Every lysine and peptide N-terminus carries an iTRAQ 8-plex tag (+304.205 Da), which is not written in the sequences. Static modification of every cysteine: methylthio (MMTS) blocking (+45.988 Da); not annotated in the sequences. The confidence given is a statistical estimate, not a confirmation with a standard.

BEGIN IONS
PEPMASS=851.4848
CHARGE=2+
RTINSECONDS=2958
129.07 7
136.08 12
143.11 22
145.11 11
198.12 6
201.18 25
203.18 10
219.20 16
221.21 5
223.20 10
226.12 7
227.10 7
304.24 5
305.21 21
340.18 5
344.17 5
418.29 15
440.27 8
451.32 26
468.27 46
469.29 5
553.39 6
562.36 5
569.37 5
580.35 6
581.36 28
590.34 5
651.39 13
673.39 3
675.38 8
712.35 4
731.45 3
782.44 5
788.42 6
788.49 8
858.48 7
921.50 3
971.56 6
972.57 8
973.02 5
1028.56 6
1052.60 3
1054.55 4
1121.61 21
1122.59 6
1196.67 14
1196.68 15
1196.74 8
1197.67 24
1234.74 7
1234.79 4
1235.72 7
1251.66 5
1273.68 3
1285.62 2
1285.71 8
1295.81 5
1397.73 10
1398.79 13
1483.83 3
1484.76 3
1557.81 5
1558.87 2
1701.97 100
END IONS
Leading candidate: YLPELMAEK
Confidence: 0.99
Modifications: only the fixed ones
Precursor mass error: -4.8 ppm
Intensity explained: 45%
Bonds covered: 6 of 8
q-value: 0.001
Measured neutral mass: 1700.955 Da
Stretches of unproven order: P3-L5
Explained peaks: 136.08 -> imm Y, 305.21 -> whole tag, 340.18 -> int. LPE, 440.27 -> a1, 451.32 -> y1, 468.27 -> b1, 562.36 -> y2-H2O, 580.35 -> y2, 581.36 -> b2, 651.39 -> y3, 782.44 -> y4, 1121.61 -> y7, 1122.59 -> b7, 1251.66 -> b8, 1701.97 -> p

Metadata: The material is from Homo sapiens. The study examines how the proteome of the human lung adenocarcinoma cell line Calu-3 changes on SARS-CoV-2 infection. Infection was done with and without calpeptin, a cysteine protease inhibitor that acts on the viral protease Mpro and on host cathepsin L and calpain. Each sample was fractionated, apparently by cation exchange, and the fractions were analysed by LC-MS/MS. Experimental condition: strain: Calu-3; material: cells. The enzyme used for digestion was trypsin. Instrument = TripleTOF 5600.